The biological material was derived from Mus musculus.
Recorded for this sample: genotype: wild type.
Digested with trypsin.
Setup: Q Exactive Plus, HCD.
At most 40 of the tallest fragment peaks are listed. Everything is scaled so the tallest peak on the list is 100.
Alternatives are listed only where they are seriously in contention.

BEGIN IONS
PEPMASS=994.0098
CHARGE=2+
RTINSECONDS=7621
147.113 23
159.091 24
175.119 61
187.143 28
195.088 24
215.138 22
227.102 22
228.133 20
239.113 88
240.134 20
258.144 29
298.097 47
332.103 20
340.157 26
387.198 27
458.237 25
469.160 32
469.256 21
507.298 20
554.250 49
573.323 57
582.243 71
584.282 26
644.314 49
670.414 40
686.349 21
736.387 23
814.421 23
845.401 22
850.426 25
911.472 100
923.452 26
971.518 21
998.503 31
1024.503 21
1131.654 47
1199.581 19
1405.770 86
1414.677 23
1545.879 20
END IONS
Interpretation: HC[+57.0215]GNIPVFVINYPSELK
Posterior probability: 0.98
Modifications: carbamidomethylation on C2
Explained intensity: 33%
Organism: Mus musculus
Assigned peaks: 147.113 is y1 | 573.323 is y5 | 736.387 is y6 | 850.426 is y7 | 1405.770 is y12 | 298.097 is b2 | 469.160 is b4 | 582.243 is b5 | 1024.503 is b9 | 554.250 is a5 | 332.103 is int. C[+57.0215]GN